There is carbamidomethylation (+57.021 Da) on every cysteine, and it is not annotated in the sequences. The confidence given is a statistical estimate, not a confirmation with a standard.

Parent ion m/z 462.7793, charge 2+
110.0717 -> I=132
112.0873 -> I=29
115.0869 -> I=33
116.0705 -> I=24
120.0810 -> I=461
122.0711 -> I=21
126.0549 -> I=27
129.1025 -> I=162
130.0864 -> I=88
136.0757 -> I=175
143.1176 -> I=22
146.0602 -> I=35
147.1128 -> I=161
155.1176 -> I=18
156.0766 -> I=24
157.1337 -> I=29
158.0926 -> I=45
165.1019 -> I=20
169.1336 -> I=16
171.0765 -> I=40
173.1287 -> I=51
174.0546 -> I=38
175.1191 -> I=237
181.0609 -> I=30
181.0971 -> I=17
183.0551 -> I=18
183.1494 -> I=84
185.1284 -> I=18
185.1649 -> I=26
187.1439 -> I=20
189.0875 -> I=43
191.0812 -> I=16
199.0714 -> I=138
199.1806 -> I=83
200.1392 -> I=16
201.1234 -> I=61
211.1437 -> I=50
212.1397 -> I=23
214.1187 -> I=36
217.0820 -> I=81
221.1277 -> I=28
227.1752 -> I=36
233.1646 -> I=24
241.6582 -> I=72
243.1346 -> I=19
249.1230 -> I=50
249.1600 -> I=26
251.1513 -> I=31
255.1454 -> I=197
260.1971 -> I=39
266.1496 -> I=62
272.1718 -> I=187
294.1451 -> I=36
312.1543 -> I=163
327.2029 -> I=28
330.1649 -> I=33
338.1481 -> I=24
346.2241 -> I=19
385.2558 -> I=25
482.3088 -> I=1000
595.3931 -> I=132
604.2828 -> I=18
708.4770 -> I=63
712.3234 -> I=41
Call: ESLLPIPR [0.99]
Modified residues: none
Elemental formula: C42H73N11O12
Precursor mass error: +0.0 ppm
Share of listed intensity explained: 56%
Backbone bonds with an ion: 6 of 7
Protein's organism: Spodoptera frugiperda
Residues whose order the peaks leave open: E1-S2
Fragment assignments: 175.1191 = y1 +R, 272.1718 = y2 +P, 385.2558 = y3 +I, 482.3088 = y4 +P, 241.6582 = y4++, 595.3931 = y5 +L, 708.4770 = y6 +L, 217.0820 = b2 +ES, 330.1649 = b3 +L, 158.0926 = y1-NH3, 255.1454 = y2-NH3, 199.0714 = b2-H2O, 312.1543 = b3-H2O, 189.0875 = a2, 173.1287 = internal-SL-CO, 183.1494 = internal-LP-CO, 199.1806 = internal-LL-CO, 201.1234 = internal-SL, 211.1437 = internal-LP, 227.1752 = internal-LL, 112.0873 = immonium R-NH3

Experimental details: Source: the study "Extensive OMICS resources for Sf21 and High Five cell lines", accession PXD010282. Species in the dataset: Spodoptera frugiperda and Trichoplusia ni. Digestion was done with trypsin. Processing: isotope clusters collapsed and converted to charge 1; other peaks left as measured.